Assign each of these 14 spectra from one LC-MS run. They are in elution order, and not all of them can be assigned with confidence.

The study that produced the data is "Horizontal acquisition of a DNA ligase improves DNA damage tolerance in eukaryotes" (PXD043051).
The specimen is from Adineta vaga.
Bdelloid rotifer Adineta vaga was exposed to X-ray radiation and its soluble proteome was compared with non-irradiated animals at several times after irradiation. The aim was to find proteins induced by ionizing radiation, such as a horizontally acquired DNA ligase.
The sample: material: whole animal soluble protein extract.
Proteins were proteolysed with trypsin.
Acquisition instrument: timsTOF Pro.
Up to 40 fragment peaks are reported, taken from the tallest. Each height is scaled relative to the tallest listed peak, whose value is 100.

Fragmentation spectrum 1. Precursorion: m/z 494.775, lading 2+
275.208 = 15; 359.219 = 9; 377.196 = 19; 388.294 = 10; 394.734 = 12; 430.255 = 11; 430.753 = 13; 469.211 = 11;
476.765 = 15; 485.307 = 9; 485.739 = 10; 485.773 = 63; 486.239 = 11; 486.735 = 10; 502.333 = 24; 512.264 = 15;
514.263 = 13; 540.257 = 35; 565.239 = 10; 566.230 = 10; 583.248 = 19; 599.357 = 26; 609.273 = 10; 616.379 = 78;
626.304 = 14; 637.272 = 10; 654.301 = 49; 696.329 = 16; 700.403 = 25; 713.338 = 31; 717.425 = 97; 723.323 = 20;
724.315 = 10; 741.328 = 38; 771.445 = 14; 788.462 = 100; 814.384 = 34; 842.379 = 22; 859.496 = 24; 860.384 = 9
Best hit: EAATNNLKK (confidence 99%)
Neutral mass: 987.535 Da
Fragment matches: 788.46: y7; 717.43: y6; 616.38: y5; 485.77: prec-H2O 2+; 599.36: y5-NH3; 700.40: y6-NH3; 859.50: y8; 502.33: y4; 583.25: b6-H2O; 696.33: b7-H2O; 275.21: y2; 771.45: y7-NH3; 394.73: y7 2+; 430.26: y8 2+; 469.21: b5-H2O; 388.29: y3; 359.22: y6 2+; 485.31: y4-NH3

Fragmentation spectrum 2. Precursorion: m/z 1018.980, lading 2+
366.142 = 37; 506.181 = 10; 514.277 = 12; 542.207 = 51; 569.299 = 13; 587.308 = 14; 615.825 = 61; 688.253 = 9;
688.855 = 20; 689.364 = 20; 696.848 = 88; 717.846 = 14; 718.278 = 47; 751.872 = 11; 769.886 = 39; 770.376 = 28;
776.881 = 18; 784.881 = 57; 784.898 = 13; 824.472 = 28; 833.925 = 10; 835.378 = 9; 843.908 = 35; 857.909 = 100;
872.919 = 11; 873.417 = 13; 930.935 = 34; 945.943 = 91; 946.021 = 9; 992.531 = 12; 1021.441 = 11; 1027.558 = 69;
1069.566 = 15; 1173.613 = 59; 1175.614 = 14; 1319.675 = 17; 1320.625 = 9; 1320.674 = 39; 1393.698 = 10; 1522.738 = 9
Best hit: unknown
Neutral mass: 2035.945 Da

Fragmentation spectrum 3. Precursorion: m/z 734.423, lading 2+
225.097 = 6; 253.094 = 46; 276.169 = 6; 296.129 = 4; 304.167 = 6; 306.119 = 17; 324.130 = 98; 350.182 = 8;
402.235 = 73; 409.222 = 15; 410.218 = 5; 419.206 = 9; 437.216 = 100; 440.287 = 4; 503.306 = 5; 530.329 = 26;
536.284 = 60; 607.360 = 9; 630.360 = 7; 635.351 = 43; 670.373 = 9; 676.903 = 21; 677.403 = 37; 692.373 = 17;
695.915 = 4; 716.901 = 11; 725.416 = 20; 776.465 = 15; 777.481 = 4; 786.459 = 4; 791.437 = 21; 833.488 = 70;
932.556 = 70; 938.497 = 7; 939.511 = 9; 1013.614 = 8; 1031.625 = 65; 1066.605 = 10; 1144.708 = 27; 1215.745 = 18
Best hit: none found
Neutral mass: 1466.831 Da

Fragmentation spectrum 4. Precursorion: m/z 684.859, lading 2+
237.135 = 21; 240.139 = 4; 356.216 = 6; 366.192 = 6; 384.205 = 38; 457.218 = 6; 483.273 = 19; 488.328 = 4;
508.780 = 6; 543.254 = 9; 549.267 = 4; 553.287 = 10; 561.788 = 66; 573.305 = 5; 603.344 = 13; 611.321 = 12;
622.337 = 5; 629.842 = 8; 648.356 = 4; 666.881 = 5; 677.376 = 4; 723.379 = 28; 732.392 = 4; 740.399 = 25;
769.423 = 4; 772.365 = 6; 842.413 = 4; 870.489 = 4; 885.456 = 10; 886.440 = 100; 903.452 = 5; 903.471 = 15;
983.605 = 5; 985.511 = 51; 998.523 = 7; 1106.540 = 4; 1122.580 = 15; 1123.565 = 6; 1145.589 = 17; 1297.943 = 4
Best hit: FVHVYTFNSVR (confidence 98%)
Neutral mass: 1367.703 Da
Fragment matches: 886.44: y7; 561.79: y9 2+; 985.51: y8; 384.21: b3; 723.38: y6; 237.14: VH internal; 483.27: b4; 1122.58: y9; 611.32: y10 2+; 366.19: b3-H2O; 622.34: y5

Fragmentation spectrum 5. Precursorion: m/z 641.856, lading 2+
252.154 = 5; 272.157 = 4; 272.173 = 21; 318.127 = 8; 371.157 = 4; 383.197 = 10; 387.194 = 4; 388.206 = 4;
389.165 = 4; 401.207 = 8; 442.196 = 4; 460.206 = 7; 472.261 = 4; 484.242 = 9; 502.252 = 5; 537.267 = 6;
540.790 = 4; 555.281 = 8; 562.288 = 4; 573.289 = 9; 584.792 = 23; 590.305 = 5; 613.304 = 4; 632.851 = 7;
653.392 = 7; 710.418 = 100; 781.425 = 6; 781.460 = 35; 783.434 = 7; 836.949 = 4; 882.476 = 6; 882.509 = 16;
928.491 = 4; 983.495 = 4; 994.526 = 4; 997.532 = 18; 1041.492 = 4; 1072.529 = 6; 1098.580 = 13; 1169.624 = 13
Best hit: LGTDPSIVIDPR (confidence 65%)
Neutral mass: 1281.697 Da
Fragment matches: 781.46: y7-H2O; 272.17: y2; 1169.62: y11; 484.24: b5; 632.85: prec-H2O 2+; 783.43: b8; 994.53: y9-NH3; 371.16: GTDP internal; 387.19: b4; 272.16: b3

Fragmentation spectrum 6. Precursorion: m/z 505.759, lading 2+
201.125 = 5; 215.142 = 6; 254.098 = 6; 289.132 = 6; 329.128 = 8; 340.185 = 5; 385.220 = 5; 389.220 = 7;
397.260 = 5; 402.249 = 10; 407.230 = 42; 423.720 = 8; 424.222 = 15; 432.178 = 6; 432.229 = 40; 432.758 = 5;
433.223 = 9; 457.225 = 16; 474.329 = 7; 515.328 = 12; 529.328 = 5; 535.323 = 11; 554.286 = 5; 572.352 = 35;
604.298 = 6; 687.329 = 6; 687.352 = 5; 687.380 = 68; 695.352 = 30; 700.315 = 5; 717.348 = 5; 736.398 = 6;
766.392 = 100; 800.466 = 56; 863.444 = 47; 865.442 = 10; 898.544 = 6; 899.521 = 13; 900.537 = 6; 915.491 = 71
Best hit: unidentified
Neutral mass: 1009.503 Da

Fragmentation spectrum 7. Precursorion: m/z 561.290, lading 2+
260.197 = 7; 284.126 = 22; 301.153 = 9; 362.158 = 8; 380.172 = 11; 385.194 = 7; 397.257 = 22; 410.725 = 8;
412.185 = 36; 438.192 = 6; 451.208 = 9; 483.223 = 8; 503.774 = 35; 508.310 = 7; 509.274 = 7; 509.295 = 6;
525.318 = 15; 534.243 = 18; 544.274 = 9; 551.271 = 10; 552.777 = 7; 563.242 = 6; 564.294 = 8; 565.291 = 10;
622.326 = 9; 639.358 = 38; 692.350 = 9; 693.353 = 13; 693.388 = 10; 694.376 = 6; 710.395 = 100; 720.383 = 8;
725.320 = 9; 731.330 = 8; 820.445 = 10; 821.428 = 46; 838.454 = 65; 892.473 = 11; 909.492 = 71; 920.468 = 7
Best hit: unknown
Neutral mass: 1120.565 Da

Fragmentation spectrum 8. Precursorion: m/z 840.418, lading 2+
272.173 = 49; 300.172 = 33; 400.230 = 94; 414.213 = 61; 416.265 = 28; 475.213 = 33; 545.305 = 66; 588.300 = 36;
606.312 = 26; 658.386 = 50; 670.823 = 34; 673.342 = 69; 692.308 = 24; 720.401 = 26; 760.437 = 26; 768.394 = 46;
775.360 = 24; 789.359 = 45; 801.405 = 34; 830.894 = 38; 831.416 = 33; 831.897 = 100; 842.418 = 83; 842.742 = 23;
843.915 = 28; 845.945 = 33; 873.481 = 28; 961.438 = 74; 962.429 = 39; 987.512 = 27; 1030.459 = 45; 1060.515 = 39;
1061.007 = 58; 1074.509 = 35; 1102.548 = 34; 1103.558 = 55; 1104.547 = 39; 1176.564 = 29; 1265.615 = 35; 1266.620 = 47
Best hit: LWNYETNTLEQIR (confidence 90%)
Neutral mass: 1678.821 Da
Fragment matches: 831.90: prec-NH3 2+; 545.31: y4; 414.21: b3; 1103.56: y9; 658.39: y5; 272.17: a2; 1266.62: y10; 789.36: b6-H2O; 300.17: b2; 831.42: prec-H2O 2+; 416.27: y3; 873.48: y7; 775.36: y12-NH3 2+

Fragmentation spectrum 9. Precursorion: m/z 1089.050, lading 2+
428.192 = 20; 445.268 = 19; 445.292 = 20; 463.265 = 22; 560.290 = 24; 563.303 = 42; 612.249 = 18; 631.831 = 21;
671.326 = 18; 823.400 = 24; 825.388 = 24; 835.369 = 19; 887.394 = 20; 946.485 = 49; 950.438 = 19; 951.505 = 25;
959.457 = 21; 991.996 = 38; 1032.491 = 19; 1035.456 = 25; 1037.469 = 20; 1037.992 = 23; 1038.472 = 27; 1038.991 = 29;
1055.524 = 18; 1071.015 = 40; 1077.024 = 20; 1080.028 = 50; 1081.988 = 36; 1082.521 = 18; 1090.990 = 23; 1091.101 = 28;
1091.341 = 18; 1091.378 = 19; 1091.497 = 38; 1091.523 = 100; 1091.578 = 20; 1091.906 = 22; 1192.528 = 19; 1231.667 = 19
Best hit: no peptide assigned
Neutral mass: 2176.085 Da

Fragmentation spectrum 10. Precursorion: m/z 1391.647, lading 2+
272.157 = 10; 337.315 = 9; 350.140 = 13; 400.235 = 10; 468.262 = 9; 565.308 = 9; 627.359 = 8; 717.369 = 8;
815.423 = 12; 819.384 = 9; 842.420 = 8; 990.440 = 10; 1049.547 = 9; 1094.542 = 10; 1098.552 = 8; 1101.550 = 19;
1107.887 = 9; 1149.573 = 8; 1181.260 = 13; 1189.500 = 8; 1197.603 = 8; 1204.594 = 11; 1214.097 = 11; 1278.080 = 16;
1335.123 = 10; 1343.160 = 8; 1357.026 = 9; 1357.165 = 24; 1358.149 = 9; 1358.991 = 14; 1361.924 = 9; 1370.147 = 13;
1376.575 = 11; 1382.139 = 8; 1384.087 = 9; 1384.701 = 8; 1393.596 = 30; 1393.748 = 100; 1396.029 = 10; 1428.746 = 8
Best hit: no peptide assigned
Neutral mass: 2781.279 Da

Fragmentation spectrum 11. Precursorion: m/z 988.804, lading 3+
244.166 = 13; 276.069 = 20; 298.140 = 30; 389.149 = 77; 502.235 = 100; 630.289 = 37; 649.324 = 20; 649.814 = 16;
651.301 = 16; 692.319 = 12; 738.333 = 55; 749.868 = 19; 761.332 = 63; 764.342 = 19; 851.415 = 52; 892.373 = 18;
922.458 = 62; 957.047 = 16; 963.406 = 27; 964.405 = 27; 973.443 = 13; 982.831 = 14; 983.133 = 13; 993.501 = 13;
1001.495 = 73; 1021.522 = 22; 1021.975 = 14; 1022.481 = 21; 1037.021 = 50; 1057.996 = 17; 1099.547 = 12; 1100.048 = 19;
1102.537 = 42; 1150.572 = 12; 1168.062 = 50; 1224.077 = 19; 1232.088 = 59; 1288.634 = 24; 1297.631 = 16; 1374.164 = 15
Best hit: QQSLPSHHPHLAMSYDNIGTVNQSM[Oxidation]R (confidence 30%)
Neutral mass: 2963.390 Da
Fragment matches: 851.42: y7; 1021.52: y9; 983.13: prec-NH3 3+

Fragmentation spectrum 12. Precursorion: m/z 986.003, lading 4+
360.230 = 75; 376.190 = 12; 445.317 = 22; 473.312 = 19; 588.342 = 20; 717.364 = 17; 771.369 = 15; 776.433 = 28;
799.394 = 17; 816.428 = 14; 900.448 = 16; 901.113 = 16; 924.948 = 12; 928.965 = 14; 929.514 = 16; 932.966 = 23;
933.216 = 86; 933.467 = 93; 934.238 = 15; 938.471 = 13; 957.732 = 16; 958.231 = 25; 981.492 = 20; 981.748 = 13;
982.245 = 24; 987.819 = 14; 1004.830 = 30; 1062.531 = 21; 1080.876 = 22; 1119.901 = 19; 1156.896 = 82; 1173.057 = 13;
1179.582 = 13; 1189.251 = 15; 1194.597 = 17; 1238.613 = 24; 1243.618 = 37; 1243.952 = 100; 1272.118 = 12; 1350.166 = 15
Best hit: no reliable match
Neutral mass: 3939.983 Da

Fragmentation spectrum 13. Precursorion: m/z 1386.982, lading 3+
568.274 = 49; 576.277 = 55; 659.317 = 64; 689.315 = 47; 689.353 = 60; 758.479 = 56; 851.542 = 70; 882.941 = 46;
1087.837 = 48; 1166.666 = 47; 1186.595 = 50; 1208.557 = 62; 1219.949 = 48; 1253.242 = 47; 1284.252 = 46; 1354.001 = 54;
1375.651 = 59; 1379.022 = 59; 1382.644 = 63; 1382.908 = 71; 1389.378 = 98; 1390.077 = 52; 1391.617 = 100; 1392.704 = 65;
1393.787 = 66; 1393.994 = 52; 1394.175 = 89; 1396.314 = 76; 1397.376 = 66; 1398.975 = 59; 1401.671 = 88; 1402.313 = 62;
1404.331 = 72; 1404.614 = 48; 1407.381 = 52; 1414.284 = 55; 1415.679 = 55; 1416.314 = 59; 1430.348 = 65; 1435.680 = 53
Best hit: unassigned
Neutral mass: 4157.924 Da

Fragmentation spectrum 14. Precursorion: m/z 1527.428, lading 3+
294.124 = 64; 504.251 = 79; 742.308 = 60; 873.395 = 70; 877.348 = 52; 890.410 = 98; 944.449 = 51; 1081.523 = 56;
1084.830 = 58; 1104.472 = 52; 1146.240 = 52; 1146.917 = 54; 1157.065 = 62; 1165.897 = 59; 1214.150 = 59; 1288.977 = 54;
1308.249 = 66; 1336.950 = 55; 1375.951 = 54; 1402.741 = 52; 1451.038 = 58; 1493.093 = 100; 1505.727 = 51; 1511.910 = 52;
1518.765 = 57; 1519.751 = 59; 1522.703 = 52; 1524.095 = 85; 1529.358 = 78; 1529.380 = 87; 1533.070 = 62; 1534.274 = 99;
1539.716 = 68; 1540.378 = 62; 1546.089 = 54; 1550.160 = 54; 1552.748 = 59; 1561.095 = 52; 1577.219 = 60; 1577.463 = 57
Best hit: unassigned
Neutral mass: 4579.262 Da